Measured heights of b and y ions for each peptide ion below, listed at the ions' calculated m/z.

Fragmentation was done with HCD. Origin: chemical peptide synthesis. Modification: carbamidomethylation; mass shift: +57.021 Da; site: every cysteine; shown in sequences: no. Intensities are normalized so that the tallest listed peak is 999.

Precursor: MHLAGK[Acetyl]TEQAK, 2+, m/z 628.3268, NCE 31
147.113 [90] y1 | 218.150 [60] y2 | 269.107 [999] b2 |
346.208 [50] y3 | 382.191 [430] b3 | 453.228 [60] b4 |
475.251 [50] y4 | 510.249 [10] b5 | 562.807 [330] y10^2+ |
576.299 [100] y5 | 680.355 [50] b6 | 746.404 [40] y6 |
803.426 [300] y7 | 874.463 [639] y8 | 910.445 [20] b8 |
987.547 [719] y9 | 1038.504 [20] b9 | 1109.541 [10] b10 |
1124.606 [50] y10

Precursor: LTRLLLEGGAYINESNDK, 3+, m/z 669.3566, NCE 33
147.113 [224] y1 | 215.139 [75] b2 | 262.140 [89] y2 |
371.240 [45] b3 | 376.183 [164] y3 | 448.782 [30] b8^2+ |
463.215 [432] y4 | 477.293 [60] b9^2+ | 484.324 [60] b4 |
491.727 [30] y8^2+ | 512.811 [30] b10^2+ | 592.257 [224] y5 |
597.408 [268] b5 | 706.300 [999] y6 | 710.492 [224] b6 |
819.384 [626] y7 | 839.535 [283] b7 | 896.556 [104] b8 |
953.578 [388] b9 | 982.448 [313] y8 | 1024.615 [626] b10 |
1053.485 [45] y9 | 1110.506 [15] y10 | 1167.528 [89] y11 |
1187.678 [253] b11

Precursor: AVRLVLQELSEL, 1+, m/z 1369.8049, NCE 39
171.113 [999] b2 | 327.214 [964] b3 | 440.298 [344] b4 |
539.366 [310] b5 | 652.450 [241] b6 | 780.509 [241] b7 |
909.552 [620] b8 | 1109.668 [103] b10 | 1238.710 [413] b11

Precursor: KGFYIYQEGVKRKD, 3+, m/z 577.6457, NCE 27
186.124 [56] b2 | 262.140 [28] y2 | 273.672 [14] y4^2+ |
323.206 [14] y5^2+ | 333.192 [28] b3 | 351.716 [225] y6^2+ |
416.238 [56] y7^2+ | 418.241 [56] y3 | 450.734 [14] b7^2+ |
480.267 [42] y8^2+ | 496.255 [42] b4 | 546.336 [113] y4 |
561.799 [183] y9^2+ | 609.340 [183] b5 | 618.341 [141] y10^2+ |
645.404 [42] y5 | 699.872 [211] y11^2+ | 702.426 [183] y6 |
735.399 [113] b12^2+ | 772.403 [98] b6 | 773.407 [267] y12^2+ |
801.917 [999] y13^2+ | 831.468 [113] y7 | 900.461 [28] b7 |
959.527 [42] y8 | 1029.504 [42] b8 | 1086.526 [14] b9 |
1122.590 [42] y9

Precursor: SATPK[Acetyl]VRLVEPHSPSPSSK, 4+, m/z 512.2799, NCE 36
147.113 [300] y1 | 159.076 [729] b2 | 234.145 [220] y2 |
253.134 [20] y5^2+ | 260.124 [170] b3 | 301.661 [100] y6^2+ |
321.177 [70] y3 | 345.177 [20] y7^2+ | 413.706 [190] y8^2+ |
418.230 [689] y4 | 462.233 [350] y9^2+ | 505.262 [200] y5 |
563.981 [40] y15^3+ | 596.332 [549] y16^3+ | 602.314 [999] y6 |
630.014 [140] y17^3+ | 689.346 [879] y7 | 710.881 [30] y13^2+ |
760.415 [110] y14^2+ | 826.405 [160] y8 | 845.468 [70] y15^2+ |
893.994 [120] y16^2+ | 923.458 [140] y9

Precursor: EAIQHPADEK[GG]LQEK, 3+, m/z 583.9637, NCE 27
147.113 [210] y1 | 201.087 [230] b2 | 276.155 [260] y2 |
314.171 [30] b3 | 380.222 [170] y5^2+ | 404.214 [260] y3 |
444.743 [170] y6^2+ | 502.256 [120] y7^2+ | 517.298 [919] y4 |
537.775 [20] y8^2+ | 579.289 [60] b5 | 586.301 [969] y9^2+ |
654.831 [999] y10^2+ | 673.839 [20] b11^2+ | 718.860 [589] y11^2+ |
737.868 [30] b12^2+ | 747.378 [50] b7 | 759.436 [200] y5 |
775.402 [949] y12^2+ | 802.389 [40] b13^2+ | 810.921 [310] y13^2+ |
862.405 [30] b8 | 888.479 [120] y6 | 991.448 [130] b9 |
1003.505 [140] y7 | 1074.543 [50] y8 | 1171.595 [350] y9 |
1308.654 [20] y10

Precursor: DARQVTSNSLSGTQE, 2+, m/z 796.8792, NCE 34
148.060 [446] y1 | 187.071 [161] b2 | 276.119 [945] y2 |
343.172 [410] b3 | 377.167 [196] y3 | 471.231 [803] b4 |
480.231 [464] b9^2+ | 521.220 [375] y5 | 570.299 [945] b5 |
580.289 [107] b11^2+ | 634.304 [125] y6 | 659.323 [268] b13^2+ |
671.347 [500] b6 | 758.379 [410] b7 | 872.422 [785] b8 |
959.454 [892] b9 | 1072.538 [999] b10 | 1159.570 [749] b11 |
1216.592 [321] b12 | 1317.639 [303] b13

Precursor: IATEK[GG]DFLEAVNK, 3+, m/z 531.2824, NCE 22
147.113 [90] y1 | 185.128 [300] b2 | 261.156 [80] y2 |
337.198 [110] y6^2+ | 360.224 [60] y3 | 431.261 [190] y4 |
460.230 [80] b7^2+ | 516.772 [90] b8^2+ | 560.304 [539] y5 |
589.314 [90] y9^2+ | 653.836 [60] y10^2+ | 673.388 [230] y6 |
704.359 [999] y11^2+ | 739.878 [589] y12^2+ | 772.384 [60] b6 |
820.456 [80] y7 | 919.452 [100] b7 | 935.483 [40] y8 |
1032.536 [50] b8

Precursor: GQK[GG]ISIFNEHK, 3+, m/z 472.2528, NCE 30
147.113 [90] y1 | 186.087 [190] b2 | 214.616 [50] b3^2+ |
264.132 [20] y4^2+ | 284.172 [300] y2 | 314.674 [30] b5^2+ |
337.666 [310] y5^2+ | 394.208 [60] y6^2+ | 413.214 [70] y3 |
428.225 [310] b3 | 437.725 [90] y7^2+ | 494.267 [60] y8^2+ |
527.257 [430] y4 | 541.309 [90] b4 | 615.336 [140] y9^2+ |
628.341 [260] b5 | 674.326 [999] y5 | 741.425 [70] b6 |
787.410 [230] y6 | 874.442 [440] y7 | 987.526 [60] y8

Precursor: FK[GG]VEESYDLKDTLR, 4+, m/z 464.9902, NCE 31
175.119 [180] y1 | 288.203 [90] y2 | 309.666 [50] b4^2+ |
316.690 [200] y5^2+ | 373.232 [679] y6^2+ | 389.251 [380] y3 |
390.214 [300] b2 | 430.745 [500] y7^2+ | 489.282 [230] b3 |
504.278 [999] y4 | 512.277 [619] y8^2+ | 555.793 [969] y9^2+ |
570.628 [60] y13^3+ | 618.325 [120] b4 | 620.314 [579] y10^2+ |
632.373 [619] y5 | 684.836 [509] y11^2+ | 734.370 [400] y12^2+ |
745.457 [390] y6 | 834.399 [60] b6 | 860.484 [420] y7 |
1023.547 [110] y8 | 1110.579 [100] y9

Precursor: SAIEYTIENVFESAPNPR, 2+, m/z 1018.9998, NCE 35
159.076 [130] b2 | 175.119 [180] y1 | 272.172 [579] y2 |
386.215 [50] y3 | 401.203 [370] b4 | 483.267 [839] y4 |
554.305 [360] y5 | 564.266 [70] b5 | 641.337 [619] y6 |
665.314 [100] b6 | 770.379 [390] y7 | 778.398 [50] b7 |
917.448 [969] y8 | 1016.516 [330] y9 | 1120.552 [70] b10 |
1130.559 [679] y10 | 1259.601 [999] y11 | 1372.686 [480] y12 |
1473.733 [559] y13 | 1636.797 [240] y14 | 1765.828 [90] b16